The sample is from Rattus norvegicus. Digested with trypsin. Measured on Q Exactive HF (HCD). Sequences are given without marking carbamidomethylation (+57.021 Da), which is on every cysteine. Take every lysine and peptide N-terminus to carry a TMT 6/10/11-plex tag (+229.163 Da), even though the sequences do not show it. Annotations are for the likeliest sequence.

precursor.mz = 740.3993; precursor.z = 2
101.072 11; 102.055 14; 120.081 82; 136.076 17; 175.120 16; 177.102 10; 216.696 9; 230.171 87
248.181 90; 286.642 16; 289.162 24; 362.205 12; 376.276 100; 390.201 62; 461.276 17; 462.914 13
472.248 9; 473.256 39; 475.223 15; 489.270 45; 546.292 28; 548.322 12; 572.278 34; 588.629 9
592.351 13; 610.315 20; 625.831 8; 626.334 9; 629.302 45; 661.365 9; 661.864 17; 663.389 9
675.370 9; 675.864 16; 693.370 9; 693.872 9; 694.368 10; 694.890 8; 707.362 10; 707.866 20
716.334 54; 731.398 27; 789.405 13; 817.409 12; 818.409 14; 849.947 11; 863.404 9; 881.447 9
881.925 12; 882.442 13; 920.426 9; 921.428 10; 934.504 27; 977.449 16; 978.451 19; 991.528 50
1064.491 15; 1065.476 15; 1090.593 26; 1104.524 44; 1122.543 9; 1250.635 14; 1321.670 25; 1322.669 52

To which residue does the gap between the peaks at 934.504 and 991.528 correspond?
The residue mass of glycine (G) is 57.021, which matches the gap of 57.024.

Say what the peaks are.
376.28 y1; 230.17 whole tag; 390.20 b1; 991.53 y8; 489.27 b2; 1104.52 b9; 546.29 b3; 731.40 precursor-H2O 2+; 934.50 y7; 1090.59 y9; 461.28 a2; 592.35 y3; 362.21 a1; 817.41 b6; 663.39 y4

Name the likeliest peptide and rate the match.
CVGPSSATDK [0.99]

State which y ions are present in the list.
y1, y3, y4, y7, y8 and y9.

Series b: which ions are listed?
b1, b2, b3, b6 and b9.